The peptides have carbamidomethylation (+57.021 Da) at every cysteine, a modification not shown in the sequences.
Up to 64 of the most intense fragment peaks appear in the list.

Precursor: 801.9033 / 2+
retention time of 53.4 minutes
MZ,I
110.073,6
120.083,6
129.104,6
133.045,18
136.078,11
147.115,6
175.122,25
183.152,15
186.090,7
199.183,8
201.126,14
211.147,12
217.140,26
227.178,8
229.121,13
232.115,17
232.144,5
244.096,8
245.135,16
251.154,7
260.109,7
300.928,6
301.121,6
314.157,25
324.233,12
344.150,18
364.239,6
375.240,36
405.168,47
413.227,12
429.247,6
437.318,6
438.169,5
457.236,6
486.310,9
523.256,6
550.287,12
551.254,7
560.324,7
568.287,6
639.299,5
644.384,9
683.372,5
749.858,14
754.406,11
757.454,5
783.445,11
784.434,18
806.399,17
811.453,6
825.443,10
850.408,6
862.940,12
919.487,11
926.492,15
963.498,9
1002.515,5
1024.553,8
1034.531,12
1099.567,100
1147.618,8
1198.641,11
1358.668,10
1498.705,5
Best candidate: MICVPSDQWPTIR, probability 0.99
Modifications: only the fixed ones | Molecular formula: C70H111N19O20S2 | Backbone bonds with an ion: 6 of 12
Explained peaks:
  133.045 immonium C(cam)
  175.122 y1
  217.140 a2
  245.135 b2
  405.168 b3
  486.310 y4
  550.287 y9²⁺
  1002.515 y8
  1099.567 y9
  1198.641 y10
  1358.668 y11
Likely co-fragmented peptide: GDANPLLLIDENDVTAGHAASVGR (3+, m/z 802.42): y2 232.144, b3 244.096, y6 560.324, y8 754.406, y9 825.443, y10 926.492, y15 1498.705

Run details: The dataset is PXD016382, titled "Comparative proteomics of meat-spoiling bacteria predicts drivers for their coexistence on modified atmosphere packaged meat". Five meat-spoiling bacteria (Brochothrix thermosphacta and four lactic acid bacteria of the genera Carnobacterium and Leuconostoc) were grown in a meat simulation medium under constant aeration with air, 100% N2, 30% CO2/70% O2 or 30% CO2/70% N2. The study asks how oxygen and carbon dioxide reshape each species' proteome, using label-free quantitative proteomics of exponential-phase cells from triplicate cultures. Conditions of this sample: material: bacterial cells; medium: meat simulation medium; time: exponential growth phase. Peptides were generated by digestion with trypsin. Fragmentation: HCD; instrument: Q Exactive HF-X.